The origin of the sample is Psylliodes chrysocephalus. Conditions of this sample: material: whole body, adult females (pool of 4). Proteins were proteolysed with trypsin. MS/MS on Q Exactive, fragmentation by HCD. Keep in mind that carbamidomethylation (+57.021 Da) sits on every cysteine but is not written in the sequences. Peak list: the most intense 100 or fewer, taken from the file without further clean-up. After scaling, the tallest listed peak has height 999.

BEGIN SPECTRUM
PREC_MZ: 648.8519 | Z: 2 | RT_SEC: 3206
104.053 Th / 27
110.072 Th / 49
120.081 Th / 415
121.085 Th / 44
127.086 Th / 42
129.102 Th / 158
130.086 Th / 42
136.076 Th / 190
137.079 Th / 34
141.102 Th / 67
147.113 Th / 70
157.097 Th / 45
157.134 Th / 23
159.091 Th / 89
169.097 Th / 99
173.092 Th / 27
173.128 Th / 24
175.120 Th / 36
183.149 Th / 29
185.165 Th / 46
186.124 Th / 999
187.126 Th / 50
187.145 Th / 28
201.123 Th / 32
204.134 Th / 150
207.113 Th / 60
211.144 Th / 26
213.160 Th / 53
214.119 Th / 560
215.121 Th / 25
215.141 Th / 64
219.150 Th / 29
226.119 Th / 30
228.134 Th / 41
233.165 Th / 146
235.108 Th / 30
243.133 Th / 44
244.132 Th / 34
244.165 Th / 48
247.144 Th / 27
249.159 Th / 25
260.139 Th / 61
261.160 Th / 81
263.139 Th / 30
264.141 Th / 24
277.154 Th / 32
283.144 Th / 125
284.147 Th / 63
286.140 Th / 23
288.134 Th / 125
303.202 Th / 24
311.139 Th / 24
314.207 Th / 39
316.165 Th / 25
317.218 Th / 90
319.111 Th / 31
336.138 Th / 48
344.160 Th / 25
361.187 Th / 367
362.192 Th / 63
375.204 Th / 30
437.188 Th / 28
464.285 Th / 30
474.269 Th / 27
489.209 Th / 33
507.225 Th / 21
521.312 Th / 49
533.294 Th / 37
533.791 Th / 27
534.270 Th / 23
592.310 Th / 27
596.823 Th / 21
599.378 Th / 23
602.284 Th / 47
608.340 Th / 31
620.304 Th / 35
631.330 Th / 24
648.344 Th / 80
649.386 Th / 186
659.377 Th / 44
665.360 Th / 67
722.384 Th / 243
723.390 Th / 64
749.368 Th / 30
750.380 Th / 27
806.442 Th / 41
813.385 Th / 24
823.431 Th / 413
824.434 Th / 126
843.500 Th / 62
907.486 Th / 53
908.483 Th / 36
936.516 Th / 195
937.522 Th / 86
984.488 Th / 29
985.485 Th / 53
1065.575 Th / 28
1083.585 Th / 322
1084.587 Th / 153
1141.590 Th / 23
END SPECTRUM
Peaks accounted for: 186.12 -> a2+; 214.12 -> b2+; 120.08 -> imm F; 823.43 -> y9+; 361.19 -> b3+; 1083.59 -> y11+; 722.38 -> y8+; 936.52 -> y10+; 129.10 -> y1-H2O+; 1084.59 -> y11+ isotope; 204.13 -> y2+; 233.17 -> internal-FL-CO; 824.43 -> y9+ isotope; 317.22 -> y3+; 937.52 -> y10+ isotope; 261.16 -> internal-FL; 147.11 -> y1+; 665.36 -> y7+; 723.39 -> y8+ isotope; 215.14 -> internal-LT; 362.19 -> b3+ isotope; 187.13 -> a2+ isotope; 521.31 -> y5+; 121.09 -> imm F isotope; 130.09 -> y1-NH3+; 533.29 -> y11-H2O++; 608.34 -> y6+; 464.29 -> y4+; 375.20 -> internal-GFLG; 219.15 -> internal-VF-CO; 187.15 -> internal-LT-CO; 1065.58 -> y11-H2O+; 533.79 -> y11-H2O++ isotope; 474.27 -> b4+; 247.14 -> internal-VF; 215.12 -> b2+ isotope; 344.16 -> b3-NH3+
Peptide candidates: {"NVFLTGGSGFLGK": "99%"}
Theoretical neutral mass: 1295.6874 Da
Mass error: +1.4 ppm
Source protein: Fatty acyl-CoA reductase (PSYICH_LOCUS365, A0A9P0CFZ8)
Taxon: Psylliodes chrysocephalus
Order taken from the database: N1-V2